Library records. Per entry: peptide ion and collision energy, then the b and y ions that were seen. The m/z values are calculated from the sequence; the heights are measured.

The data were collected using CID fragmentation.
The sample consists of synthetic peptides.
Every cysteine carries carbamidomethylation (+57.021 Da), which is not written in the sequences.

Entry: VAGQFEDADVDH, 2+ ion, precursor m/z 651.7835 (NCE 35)
- 228.134 , 2 [b3]
- 271.104 , 7 [y2]
- 356.193 , 17 [b4]
- 370.172 , 10 [y3]
- 474.191 , 5 [y8^2]
- 485.199 , 18 [y4]
- 503.261 , 14 [b5]
- 538.220 , 8 [y9^2]
- 556.236 , 21 [y5]
- 566.731 , 29 [y10^2]
- 602.249 , 33 [y11^2]
- 632.304 , 21 [b6]
- 671.263 , 36 [y6]
- 747.331 , 9 [b7]
- 800.306 , 56 [y7]
- 818.368 , 6 [b8]
- 933.395 , 7 [b9]
- 947.374 , 100 [y8]
- 1032.463 , 3 [b10]
- 1075.433 , 3 [y9]
- 1132.454 , 32 [y10]
- 1147.490 , 5 [b11]
- 1203.491 , 3 [y11]

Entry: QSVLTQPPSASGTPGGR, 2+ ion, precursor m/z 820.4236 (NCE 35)
- 315.166 , 2 [b3]
- 386.215 , 8 [y4]
- 428.250 , 2 [b4]
- 492.249 , 4 [y11^2]
- 529.298 , 3 [b5]
- 544.284 , 3 [y6]
- 606.802 , 1 [y13^2]
- 631.316 , 4 [y7]
- 657.357 , 19 [b6]
- 663.344 , 2 [y14^2]
- 702.353 , 2 [y8]
- 712.878 , 1 [y15^2]
- 754.409 , 1 [b7]
- 756.394 , 3 [y16^2]
- 789.385 , 3 [y9]
- 886.438 , 3 [y10]
- 983.490 , 100 [y11]
- 1009.531 , 2 [b10]
- 1096.563 , 1 [b11]
- 1111.549 , 7 [y12]
- 1212.597 , 6 [y13]
- 1254.632 , 5 [b13]
- 1325.681 , 4 [y14]

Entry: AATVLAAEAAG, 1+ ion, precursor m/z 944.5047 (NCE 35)
- 527.319 , 3 [b6]
- 598.356 , 3 [b7]
- 727.398 , 14 [b8]
- 798.436 , 42 [b9]
- 869.473 , 100 [b10]

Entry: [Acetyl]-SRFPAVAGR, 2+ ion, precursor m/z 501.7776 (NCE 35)
- 175.119 , 14 [y1]
- 201.627 , 1 [y4^2]
- 232.140 , 3 [y2]
- 286.151 , 62 [b2]
- 303.178 , 9 [y3]
- 359.206 , 5 [y7^2]
- 386.211 , 3 [b7^2]
- 402.246 , 13 [y4]
- 414.722 , 2 [b8^2]
- 433.219 , 14 [b3]
- 437.256 , 6 [y8^2]
- 473.283 , 24 [y5]
- 570.336 , 100 [y6]
- 601.309 , 13 [b5]
- 700.378 , 35 [b6]
- 717.404 , 61 [y7]
- 771.415 , 24 [b7]
- 828.436 , 31 [b8]

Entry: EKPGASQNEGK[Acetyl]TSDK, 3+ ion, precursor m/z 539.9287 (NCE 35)
- 258.145 , 2 [b2]
- 262.140 , 2 [y2]
- 310.666 , 2 [y5^2]
- 339.177 , 4 [y6^2]
- 349.172 , 6 [y3]
- 403.698 , 3 [y7^2]
- 450.219 , 17 [y4]
- 460.720 , 10 [y8^2]
- 471.220 , 6 [b9^2]
- 483.256 , 2 [b5]
- 524.749 , 4 [y9^2]
- 568.265 , 9 [y10^2]
- 584.783 , 2 [b11^2]
- 620.325 , 7 [y5]
- 632.294 , 1 [y12^2]
- 635.307 , 1 [b12^2]
- 677.346 , 43 [y6]
- 680.821 , 100 [y13^2]
- 698.347 , 2 [b7]
- 736.337 , 6 [b14^2]
- 806.389 , 9 [y7]
- 920.432 , 6 [y8]
- 998.454 , 2 [b10]

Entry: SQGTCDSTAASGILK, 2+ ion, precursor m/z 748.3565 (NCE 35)
- 216.098 , 7 [b2]
- 260.197 , 12 [y2]
- 273.119 , 4 [b3]
- 373.281 , 4 [y3]
- 374.167 , 7 [b4]
- 424.248 , 1 [y9^2]
- 430.302 , 22 [y4]
- 517.334 , 41 [y5]
- 534.198 , 5 [b5]
- 561.777 , 8 [y11^2]
- 588.372 , 41 [y6]
- 612.300 , 4 [y12^2]
- 640.811 , 22 [y13^2]
- 649.225 , 17 [b6]
- 659.409 , 31 [y7]
- 704.840 , 10 [y14^2]
- 736.257 , 4 [b7]
- 760.456 , 20 [y8]
- 837.304 , 6 [b8]
- 847.488 , 38 [y9]
- 908.341 , 7 [b9]
- 962.515 , 39 [y10]
- 979.379 , 8 [b10]
- 1066.411 , 6 [b11]
- 1122.546 , 52 [y11]
- 1123.432 , 22 [b12]
- 1223.594 , 18 [y12]
- 1236.516 , 10 [b13]
- 1280.615 , 100 [y13]
- 1349.600 , 13 [b14]

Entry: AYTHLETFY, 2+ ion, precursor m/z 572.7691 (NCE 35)
- 182.081 , 32 [y1]
- 235.108 , 2 [b2]
- 329.150 , 34 [y2]
- 408.698 , 1 [b7^2]
- 430.197 , 19 [y3]
- 455.719 , 1 [y7^2]
- 473.214 , 22 [b4]
- 482.232 , 30 [b8^2]
- 537.251 , 1 [y8^2]
- 559.240 , 5 [y4]
- 586.298 , 4 [b5]
- 672.324 , 4 [y5]
- 715.341 , 40 [b6]
- 816.389 , 46 [b7]
- 910.430 , 11 [y7]
- 963.457 , 100 [b8]

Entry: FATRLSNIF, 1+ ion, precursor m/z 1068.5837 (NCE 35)
- 320.160 , 1 [b3]
- 476.262 , 21 [b4]
- 589.346 , 6 [b5]
- 676.378 , 6 [b6]
- 749.430 , 8 [y6]
- 790.421 , 47 [b7]
- 850.478 , 12 [y7]
- 903.505 , 54 [b8]
- 921.515 , 100 [y8]

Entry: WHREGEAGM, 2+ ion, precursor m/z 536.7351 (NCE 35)
- 207.080 , 9 [y2]
- 278.117 , 9 [y3]
- 324.146 , 58 [b2]
- 333.659 , 2 [b5^2]
- 375.166 , 3 [y7^2]
- 398.180 , 14 [b6^2]
- 407.159 , 3 [y4]
- 433.699 , 80 [b7^2]
- 443.695 , 86 [y8^2]
- 462.210 , 83 [b8^2]
- 464.181 , 6 [y5]
- 480.247 , 23 [b3]
- 593.224 , 8 [y6]
- 609.289 , 12 [b4]
- 666.311 , 6 [b5]
- 749.325 , 100 [y7]
- 795.353 , 26 [b6]
- 866.390 , 14 [b7]
- 886.384 , 22 [y8]
- 923.412 , 12 [b8]

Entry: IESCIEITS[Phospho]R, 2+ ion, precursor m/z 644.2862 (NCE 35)
- 243.134 , 46 [b2]
- 330.166 , 9 [b3]
- 342.117 , 12 [y2]
- 343.149 , 4 [y5^2]
- 399.691 , 4 [y6^2]
- 443.165 , 26 [y3]
- 479.707 , 1 [y7^2]
- 490.197 , 17 [b4]
- 523.223 , 33 [y8^2]
- 556.249 , 39 [y4]
- 587.744 , 54 [y9^2]
- 603.281 , 35 [b5]
- 685.292 , 37 [y5]
- 732.323 , 20 [b6]
- 798.376 , 28 [y6]
- 845.407 , 25 [b7]
- 946.455 , 3 [b8]
- 958.406 , 9 [y7]
- 1045.438 , 100 [y8]
- 1174.481 , 3 [y9]

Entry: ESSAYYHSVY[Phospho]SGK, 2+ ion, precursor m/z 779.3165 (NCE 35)
- 291.166 , 12 [y3]
- 304.114 , 6 [b3]
- 360.652 , 13 [y6^2]
- 375.151 , 38 [b4]
- 419.672 , 5 [b7^2]
- 429.181 , 14 [y7^2]
- 463.188 , 3 [b8^2]
- 510.713 , 10 [y8^2]
- 512.722 , 6 [b9^2]
- 534.196 , 75 [y4]
- 538.214 , 11 [b5]
- 592.245 , 41 [y9^2]
- 627.763 , 60 [y10^2]
- 633.264 , 58 [y5]
- 634.237 , 13 [b10^2]
- 671.279 , 72 [y11^2]
- 677.753 , 20 [b11^2]
- 701.278 , 11 [b6]
- 714.795 , 40 [y12^2]
- 720.296 , 100 [y6]
- 838.337 , 33 [b7]
- 857.355 , 92 [y7]
- 925.369 , 14 [b8]
- 1020.419 , 94 [y8]
- 1024.437 , 14 [b9]
- 1183.482 , 36 [y9]
- 1254.519 , 7 [y10]
- 1267.467 , 6 [b10]
- 1341.551 , 1 [y11]
- 1354.499 , 9 [b11]
- 1411.520 , 21 [b12]
- 1428.583 , 4 [y12]

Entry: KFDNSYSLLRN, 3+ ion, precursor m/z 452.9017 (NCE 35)
- 133.061 , 4 [y1]
- 201.627 , 5 [y3^2]
- 253.124 , 1 [b4^2]
- 258.169 , 9 [y4^2]
- 289.162 , 15 [y2]
- 296.640 , 2 [b5^2]
- 301.685 , 17 [y5^2]
- 378.172 , 20 [b6^2]
- 383.216 , 7 [y6^2]
- 391.198 , 4 [b3]
- 402.246 , 62 [y3]
- 421.688 , 26 [b7^2]
- 426.732 , 2 [y7^2]
- 478.230 , 16 [b8^2]
- 483.754 , 2 [y8^2]
- 505.241 , 2 [b4]
- 515.330 , 21 [y4]
- 534.772 , 18 [b9^2]
- 541.267 , 2 [y9^2]
- 592.273 , 21 [b5]
- 602.362 , 55 [y5]
- 612.822 , 100 [b10^2]
- 614.801 , 4 [y10^2]
- 755.336 , 12 [b6]
- 842.368 , 8 [b7]
- 955.452 , 2 [b8]

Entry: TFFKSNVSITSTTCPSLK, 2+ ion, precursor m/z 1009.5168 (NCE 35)
- 396.192 , 5 [b3]
- 444.282 , 14 [y4]
- 524.287 , 4 [b4]
- 554.289 , 1 [y10^2]
- 597.805 , 2 [y11^2]
- 604.312 , 13 [y5]
- 606.817 , 2 [b11^2]
- 611.319 , 4 [b5]
- 647.340 , 1 [y12^2]
- 657.340 , 3 [b12^2]
- 705.360 , 12 [y6]
- 707.864 , 8 [b13^2]
- 725.362 , 10 [b6]
- 787.880 , 2 [b14^2]
- 806.408 , 18 [y7]
- 811.925 , 15 [y15^2]
- 824.430 , 38 [b7]
- 836.406 , 3 [b15^2]
- 879.922 , 10 [b16^2]
- 885.459 , 47 [y16^2]
- 893.440 , 32 [y8]
- 911.462 , 9 [b8]
- 936.464 , 16 [b17^2]
- 958.993 , 16 [y17^2]
- 994.487 , 81 [y9]
- 1024.546 , 16 [b9]
- 1107.571 , 17 [y10]
- 1125.594 , 11 [b10]
- 1194.604 , 100 [y11]
- 1212.626 , 9 [b11]
- 1293.672 , 31 [y12]
- 1313.674 , 9 [b12]
- 1407.715 , 22 [y13]
- 1414.721 , 5 [b13]
- 1494.747 , 56 [y14]
- 1574.752 , 17 [b14]
- 1622.842 , 7 [y15]
- 1758.837 , 2 [b16]
- 1769.910 , 3 [y16]
- 1871.921 , 2 [b17]

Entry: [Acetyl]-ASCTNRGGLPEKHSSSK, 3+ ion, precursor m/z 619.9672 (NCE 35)
- 201.087 , 2 [b2]
- 234.145 , 4 [y2]
- 273.138 , 4 [y5^2]
- 321.177 , 4 [y3]
- 337.185 , 6 [y6^2]
- 361.118 , 1 [b3]
- 366.658 , 2 [b6^2]
- 395.169 , 2 [b7^2]
- 401.706 , 2 [y7^2]
- 408.209 , 10 [y4]
- 423.680 , 11 [b8^2]
- 450.233 , 100 [y8^2]
- 462.165 , 1 [b4]
- 480.222 , 1 [b9^2]
- 506.775 , 4 [y9^2]
- 528.748 , 8 [b10^2]
- 535.285 , 3 [y10^2]
- 545.268 , 28 [y5]
- 563.796 , 9 [y11^2]
- 576.208 , 19 [b5]
- 593.269 , 7 [b11^2]
- 641.847 , 2 [y12^2]
- 673.363 , 14 [y6]
- 698.868 , 6 [y13^2]
- 725.846 , 4 [b13^2]
- 732.309 , 6 [b6]
- 749.392 , 35 [y14^2]
- 769.362 , 7 [b14^2]
- 789.331 , 2 [b7]
- 802.405 , 8 [y7]
- 812.878 , 19 [b15^2]
- 829.407 , 25 [y15^2]
- 846.352 , 51 [b8]
- 856.394 , 34 [b16^2]
- 872.923 , 30 [y16^2]
- 899.458 , 59 [y8]
- 959.436 , 75 [b9]
- 1126.585 , 1 [y11]
- 1185.532 , 4 [b11]
- 1313.627 , 3 [b12]